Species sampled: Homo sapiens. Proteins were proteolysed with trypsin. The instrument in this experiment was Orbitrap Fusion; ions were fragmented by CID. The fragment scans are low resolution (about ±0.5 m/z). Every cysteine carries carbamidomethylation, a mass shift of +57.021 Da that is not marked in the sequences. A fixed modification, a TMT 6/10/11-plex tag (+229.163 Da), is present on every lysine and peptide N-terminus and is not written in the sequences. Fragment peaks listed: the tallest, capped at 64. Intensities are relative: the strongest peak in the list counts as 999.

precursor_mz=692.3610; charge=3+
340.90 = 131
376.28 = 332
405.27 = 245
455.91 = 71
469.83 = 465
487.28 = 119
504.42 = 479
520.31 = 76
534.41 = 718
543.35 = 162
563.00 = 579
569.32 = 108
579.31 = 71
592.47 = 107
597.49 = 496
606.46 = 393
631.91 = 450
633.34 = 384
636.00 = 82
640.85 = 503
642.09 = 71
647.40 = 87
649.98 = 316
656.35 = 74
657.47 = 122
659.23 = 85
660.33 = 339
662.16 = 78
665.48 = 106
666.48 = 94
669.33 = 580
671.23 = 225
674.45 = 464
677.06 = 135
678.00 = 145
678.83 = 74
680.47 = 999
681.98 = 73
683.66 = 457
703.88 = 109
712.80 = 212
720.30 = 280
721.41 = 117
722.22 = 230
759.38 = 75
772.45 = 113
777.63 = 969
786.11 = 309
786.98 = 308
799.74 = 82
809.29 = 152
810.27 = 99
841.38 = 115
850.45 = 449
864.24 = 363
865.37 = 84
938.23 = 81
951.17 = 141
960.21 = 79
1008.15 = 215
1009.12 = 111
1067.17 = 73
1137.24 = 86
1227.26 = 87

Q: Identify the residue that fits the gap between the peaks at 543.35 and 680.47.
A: Gap of 137.12 observed, consistent with residue mass 137.06 for histidine (H).

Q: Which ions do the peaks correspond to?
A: 340.90 = b4^2 | 376.28 = y1 | 405.27 = b5^2 | 469.83 = b6^2 | 487.28 = y2-NH3 | 504.42 = y2 | 534.41 = b7^2 | 543.35 = b3 | 563.00 = b8^2 | 569.32 = y9^2 | 597.49 = b9-H2O^2 | 606.46 = b9^2 | 633.34 = y3 | 649.98 = b10^2 | 680.47 = b4 | 712.80 = b12-H2O^2 | 720.30 = y4 | 721.41 = y4 M+1 | 722.22 = b12^2 | 759.38 = y5-H2O | 777.63 = y5 or b13-H2O^2 | 809.29 = b5 | 810.27 = b5 M+1 | 841.38 = b14-H2O^2 | 850.45 = b14^2 | 864.24 = y6 | 865.37 = y6 M+1

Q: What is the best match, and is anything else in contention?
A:
- LSLHEEEGSSGSEQK, high, 99%

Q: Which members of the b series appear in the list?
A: b3, b4, b5, b6, b7, b8, b9, b10, b12 and b14.

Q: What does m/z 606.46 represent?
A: Peak at m/z 606.46, assigned b9^2: the first 9 residues (LSLHEEEGS), charge 2+.

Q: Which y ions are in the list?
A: y1, y2, y3, y4, y6 and y9.

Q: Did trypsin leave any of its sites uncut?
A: Count: 0.